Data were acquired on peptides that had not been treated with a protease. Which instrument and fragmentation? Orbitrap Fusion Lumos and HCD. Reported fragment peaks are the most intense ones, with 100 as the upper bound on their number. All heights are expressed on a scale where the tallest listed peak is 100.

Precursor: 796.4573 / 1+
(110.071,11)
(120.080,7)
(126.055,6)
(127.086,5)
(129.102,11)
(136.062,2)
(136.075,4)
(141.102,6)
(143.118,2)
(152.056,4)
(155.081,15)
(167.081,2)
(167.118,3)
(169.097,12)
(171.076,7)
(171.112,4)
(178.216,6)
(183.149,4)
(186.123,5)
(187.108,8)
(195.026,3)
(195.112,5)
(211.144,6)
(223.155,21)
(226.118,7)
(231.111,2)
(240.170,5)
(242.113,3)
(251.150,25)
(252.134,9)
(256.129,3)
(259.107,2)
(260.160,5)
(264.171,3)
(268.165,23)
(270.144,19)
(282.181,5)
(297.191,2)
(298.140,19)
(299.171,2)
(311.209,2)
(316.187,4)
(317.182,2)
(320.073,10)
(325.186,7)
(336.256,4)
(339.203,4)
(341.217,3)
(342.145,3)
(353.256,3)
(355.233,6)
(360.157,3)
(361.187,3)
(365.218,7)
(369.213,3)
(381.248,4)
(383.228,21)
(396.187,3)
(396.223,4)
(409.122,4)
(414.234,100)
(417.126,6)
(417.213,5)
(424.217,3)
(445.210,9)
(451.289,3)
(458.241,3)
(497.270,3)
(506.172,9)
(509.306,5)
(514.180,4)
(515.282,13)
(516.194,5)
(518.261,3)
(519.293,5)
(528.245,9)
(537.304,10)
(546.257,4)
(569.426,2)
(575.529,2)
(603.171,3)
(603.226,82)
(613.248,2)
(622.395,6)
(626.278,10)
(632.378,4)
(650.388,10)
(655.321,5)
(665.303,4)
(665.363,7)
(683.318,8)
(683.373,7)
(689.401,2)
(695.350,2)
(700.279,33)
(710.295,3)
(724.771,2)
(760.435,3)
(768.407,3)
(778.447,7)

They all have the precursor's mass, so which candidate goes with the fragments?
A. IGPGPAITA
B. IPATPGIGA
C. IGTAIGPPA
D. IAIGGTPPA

B (IPATPGIGA).

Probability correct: 99%
Matched peaks:
  183.149 a2
  211.144 b2
  252.134 int. PAT-H2O
  256.129 int. TPG
  260.160 y3
  268.165 int. PGI
  270.144 int. PAT
  282.181 b3
  299.171 y4-H2O
  317.182 y4
  325.186 int. PGIG
  355.233 a4
  365.218 b4-H2O
  369.213 int. TPGI
  383.228 b4
  414.234 y5
  424.217 int. PATPG
  497.270 y6-H2O
  509.306 a6
  515.282 y6
  519.293 b6-H2O
  537.304 b6
  622.395 a7
  632.378 b7-H2O
  650.388 b7
  665.363 y8-H2O
  683.373 y8
  689.401 b8-H2O
  778.447 p-H2O